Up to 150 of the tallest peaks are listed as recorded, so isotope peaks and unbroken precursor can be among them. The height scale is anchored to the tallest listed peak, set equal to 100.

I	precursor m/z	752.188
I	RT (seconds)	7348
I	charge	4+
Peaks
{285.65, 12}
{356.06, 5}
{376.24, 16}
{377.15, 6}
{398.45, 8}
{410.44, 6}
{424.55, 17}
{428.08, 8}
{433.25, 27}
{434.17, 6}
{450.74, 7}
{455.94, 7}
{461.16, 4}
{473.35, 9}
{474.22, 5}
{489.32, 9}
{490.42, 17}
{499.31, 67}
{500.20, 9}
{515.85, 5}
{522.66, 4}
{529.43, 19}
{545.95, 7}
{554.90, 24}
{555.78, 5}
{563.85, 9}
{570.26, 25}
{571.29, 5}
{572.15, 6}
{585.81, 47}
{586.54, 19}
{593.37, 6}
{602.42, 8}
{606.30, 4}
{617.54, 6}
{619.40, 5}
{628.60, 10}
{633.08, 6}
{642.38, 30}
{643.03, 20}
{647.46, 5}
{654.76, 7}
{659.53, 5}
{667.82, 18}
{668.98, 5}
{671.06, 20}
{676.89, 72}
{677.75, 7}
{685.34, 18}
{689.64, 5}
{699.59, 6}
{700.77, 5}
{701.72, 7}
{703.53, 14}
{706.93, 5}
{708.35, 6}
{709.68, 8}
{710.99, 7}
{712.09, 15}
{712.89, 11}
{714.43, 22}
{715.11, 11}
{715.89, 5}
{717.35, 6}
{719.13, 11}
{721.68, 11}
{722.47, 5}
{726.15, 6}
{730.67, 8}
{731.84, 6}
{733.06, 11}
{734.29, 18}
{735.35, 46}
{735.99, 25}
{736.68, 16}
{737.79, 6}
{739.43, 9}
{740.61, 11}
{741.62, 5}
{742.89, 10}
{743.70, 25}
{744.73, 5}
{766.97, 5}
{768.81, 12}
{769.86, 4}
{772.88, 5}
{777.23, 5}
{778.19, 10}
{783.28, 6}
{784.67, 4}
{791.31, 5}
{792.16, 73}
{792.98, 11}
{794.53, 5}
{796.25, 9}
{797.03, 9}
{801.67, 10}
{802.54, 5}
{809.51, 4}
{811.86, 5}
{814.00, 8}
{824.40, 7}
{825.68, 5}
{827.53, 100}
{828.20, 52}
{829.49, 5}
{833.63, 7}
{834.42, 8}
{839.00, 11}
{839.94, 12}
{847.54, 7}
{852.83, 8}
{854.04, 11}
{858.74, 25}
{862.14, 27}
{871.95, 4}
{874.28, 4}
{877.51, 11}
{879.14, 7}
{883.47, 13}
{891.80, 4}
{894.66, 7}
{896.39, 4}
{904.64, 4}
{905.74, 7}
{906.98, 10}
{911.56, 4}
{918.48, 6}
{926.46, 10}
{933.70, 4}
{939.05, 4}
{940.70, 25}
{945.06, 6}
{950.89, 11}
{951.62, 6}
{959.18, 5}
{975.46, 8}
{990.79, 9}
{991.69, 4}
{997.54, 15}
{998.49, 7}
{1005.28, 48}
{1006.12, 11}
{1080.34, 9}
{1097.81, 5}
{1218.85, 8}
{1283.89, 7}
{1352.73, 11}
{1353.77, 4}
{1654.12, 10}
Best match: [TMT6plex]-FLK[TMT6plex]PLLIGELAPEEPSQDHGK[TMT6plex], high
Modified residues: a TMT 6/10/11-plex tag on the N-terminus, a TMT 6/10/11-plex tag on K3 and a TMT 6/10/11-plex tag on K21; Molecular formula: C130[13C]12H228N29[15N]3O38; Cleavages seen: 15 of 20; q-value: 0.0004; Source protein: Acyl-CoA 6-desaturase (FADS2, O95864); Residues: 85-105; Protein's organism: Homo sapiens; Measured neutral mass: 3004.723 Da; Stretches of unproven order: F1-L2, P4-L5, P12-E13, P15-Q17
Labelled peaks: 285.65 y(3)++; 376.24 y(1); 424.55 b(3)++; 433.25 y(2); 434.17 y(2) isotope; 490.42 b(2); 499.31 y(7)++; 529.43 b(5)++; 563.85 y(8)++; 570.26 y(3); 571.29 y(3) isotope; 585.81 b(6)++; 642.38 b(7)++; 671.06 b(8)++; 676.89 y(10)++; 685.34 y(4); 735.35 b(9)++; 768.81 y(12)++; 792.16 b(10)++; 827.53 b(11)++; 829.49 b(3)-H2O; 847.54 b(3); 858.74 b(19)+++; 862.14 y(14)++; 877.51 y(20)+++ or b(20)+++; 883.47 y(6)-NH3; 918.48 y(15)++; 940.70 b(13)++; 997.54 y(7); 998.49 y(7) isotope; 1005.28 b(14)++; 1080.34 y(18)++; 1218.85 b(18)++; 1283.89 b(7); 1352.73 y(10); 1353.77 y(10) isotope; 1654.12 b(11)

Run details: The specimen is from Homo sapiens. Live SH-SY5Y cells treated with probe (5 µM) ± competitor (25 µM) 30 min; lysis, CuAAC click to biotin-azide, MeOH/CHCl3 precipitation, reduction/alkylation, streptavidin enrichment, on-bead trypsin digestion, TMT labelling, fractionation; Orbitrap Fusion Lumos. Sample details: strain: SH-SY5Y; material: cell lysate; extract: streptavidin enrichment of probe-labelled proteins. Digest: trypsin. The instrument was Orbitrap Fusion Lumos, and the fragmentation method was CID. Expect fragment mass errors of up to 0.5 m/z.